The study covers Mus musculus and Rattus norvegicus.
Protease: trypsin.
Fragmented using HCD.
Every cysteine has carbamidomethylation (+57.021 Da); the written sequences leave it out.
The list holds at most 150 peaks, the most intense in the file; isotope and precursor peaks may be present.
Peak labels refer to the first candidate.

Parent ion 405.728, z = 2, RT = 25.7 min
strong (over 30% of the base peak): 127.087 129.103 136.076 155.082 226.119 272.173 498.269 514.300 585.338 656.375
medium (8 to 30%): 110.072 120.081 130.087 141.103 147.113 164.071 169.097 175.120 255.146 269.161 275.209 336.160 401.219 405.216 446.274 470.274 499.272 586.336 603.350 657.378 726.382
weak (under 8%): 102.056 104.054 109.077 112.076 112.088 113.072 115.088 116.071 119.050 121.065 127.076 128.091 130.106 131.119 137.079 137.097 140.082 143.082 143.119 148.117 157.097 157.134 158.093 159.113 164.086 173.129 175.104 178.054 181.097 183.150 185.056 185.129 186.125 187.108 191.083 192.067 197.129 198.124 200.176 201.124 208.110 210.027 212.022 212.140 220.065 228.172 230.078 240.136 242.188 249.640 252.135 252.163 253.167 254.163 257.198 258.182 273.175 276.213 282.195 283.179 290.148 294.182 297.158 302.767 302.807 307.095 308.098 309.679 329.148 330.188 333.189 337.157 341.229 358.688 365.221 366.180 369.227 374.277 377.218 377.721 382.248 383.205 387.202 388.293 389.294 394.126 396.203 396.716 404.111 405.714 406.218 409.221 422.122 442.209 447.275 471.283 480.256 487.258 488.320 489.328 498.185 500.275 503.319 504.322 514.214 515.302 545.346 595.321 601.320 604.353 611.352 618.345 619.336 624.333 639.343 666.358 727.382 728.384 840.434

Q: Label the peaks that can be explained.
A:
102.056 → E immonium
112.088 → R-17 immonium
115.088 → int(AA-28)
127.087 → a2
128.091 → a2 M+1
141.103 → int(PA-28)
143.082 → int(AA)
155.082 → b2
157.134 → int(AL-28)
158.093 → y1-17
169.097 → int(PA)
175.120 → y1
185.129 → int(AL)
198.124 → a3
208.110 → b3-18
226.119 → b3
240.136 → int(PAA)
254.163 → y2-18
255.146 → y2-17
269.161 → a4
272.173 → y2
273.175 → y2 M+1
297.158 → b4
377.218 → y7^2+
377.721 → y7^2+ M+1
383.205 → y3-18
401.219 → y3
514.300 → y4
515.302 → y4 M+1
585.338 → y5
586.336 → y5 M+1
639.343 → y6-17
656.375 → y6
657.378 → y6 M+1

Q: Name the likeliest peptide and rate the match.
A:
1) GPAALEPR, 99%

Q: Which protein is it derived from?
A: Complement C1q tumor necrosis factor-related protein 4 (C1qtnf4, A6HN85, Rattus norvegicus), residues 167 to 174.